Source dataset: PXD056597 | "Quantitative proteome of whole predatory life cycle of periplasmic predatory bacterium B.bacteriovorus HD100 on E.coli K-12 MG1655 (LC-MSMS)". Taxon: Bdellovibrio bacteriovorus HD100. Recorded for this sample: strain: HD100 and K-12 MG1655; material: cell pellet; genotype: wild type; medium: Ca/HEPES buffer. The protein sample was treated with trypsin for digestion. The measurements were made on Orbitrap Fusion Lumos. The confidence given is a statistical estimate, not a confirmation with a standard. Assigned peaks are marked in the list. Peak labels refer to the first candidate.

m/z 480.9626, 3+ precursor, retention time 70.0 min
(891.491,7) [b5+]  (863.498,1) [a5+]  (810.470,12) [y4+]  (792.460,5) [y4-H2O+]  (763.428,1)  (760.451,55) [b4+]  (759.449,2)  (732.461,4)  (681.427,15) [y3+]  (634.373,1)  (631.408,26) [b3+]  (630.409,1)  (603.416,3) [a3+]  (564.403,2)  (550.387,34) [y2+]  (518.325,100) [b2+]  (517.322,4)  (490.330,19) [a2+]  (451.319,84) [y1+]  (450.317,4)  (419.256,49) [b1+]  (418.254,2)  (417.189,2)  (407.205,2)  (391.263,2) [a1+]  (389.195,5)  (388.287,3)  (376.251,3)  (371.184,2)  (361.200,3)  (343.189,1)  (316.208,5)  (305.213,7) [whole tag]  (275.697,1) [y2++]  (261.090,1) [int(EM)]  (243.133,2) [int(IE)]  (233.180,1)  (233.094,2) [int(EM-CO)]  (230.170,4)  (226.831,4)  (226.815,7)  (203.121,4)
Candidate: (tmtpro)-NVIEMVK(tmtpro)
Confidence: 0.65
Other candidates: (tmtpro)-NVLEMVK(tmtpro) - 0.35
I/L variants: identical fragment masses.